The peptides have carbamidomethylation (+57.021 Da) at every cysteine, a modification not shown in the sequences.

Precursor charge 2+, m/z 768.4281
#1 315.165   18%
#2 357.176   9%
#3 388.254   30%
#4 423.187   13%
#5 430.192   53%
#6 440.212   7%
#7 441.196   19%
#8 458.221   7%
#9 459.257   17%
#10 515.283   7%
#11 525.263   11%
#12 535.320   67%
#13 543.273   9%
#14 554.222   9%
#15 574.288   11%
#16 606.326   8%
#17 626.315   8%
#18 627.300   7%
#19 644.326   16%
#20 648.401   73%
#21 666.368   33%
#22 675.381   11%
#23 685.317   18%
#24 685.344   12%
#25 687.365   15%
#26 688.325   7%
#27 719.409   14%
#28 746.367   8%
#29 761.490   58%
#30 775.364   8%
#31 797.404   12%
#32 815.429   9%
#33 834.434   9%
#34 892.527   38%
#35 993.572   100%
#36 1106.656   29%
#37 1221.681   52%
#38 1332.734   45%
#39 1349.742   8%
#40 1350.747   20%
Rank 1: SVQDITMILFLQK (high)
Error: -0.8 ppm | Intensity explained: 77% | Precursor neutral mass: 1534.842 Da | Order not shown by the fragments: S1-V2, L11-K13
Peak labels: 388.254 [y3] | 535.320 [y4] | 648.401 [y5] | 761.490 [y6] | 892.527 [y7] | 993.572 [y8] | 1106.656 [y9] | 1221.681 [y10] | 1349.742 [y11] | 675.381 [y11(2+)] | 315.165 [b3] | 430.192 [b4] | 543.273 [b5] | 644.326 [b6] | 775.364 [b7] | 1332.734 [y11-NH3] | 666.368 [y11-H2O(2+)] | 525.263 [b5-H2O] | 626.315 [b6-H2O] | 627.300 [b6-NH3] | 515.283 [a5] | 357.176 [internal QDI] | 458.221 [internal QDIT]

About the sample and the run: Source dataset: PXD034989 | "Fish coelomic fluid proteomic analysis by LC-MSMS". Digestion protease: trypsin. The measurements were made on timsTOF Pro.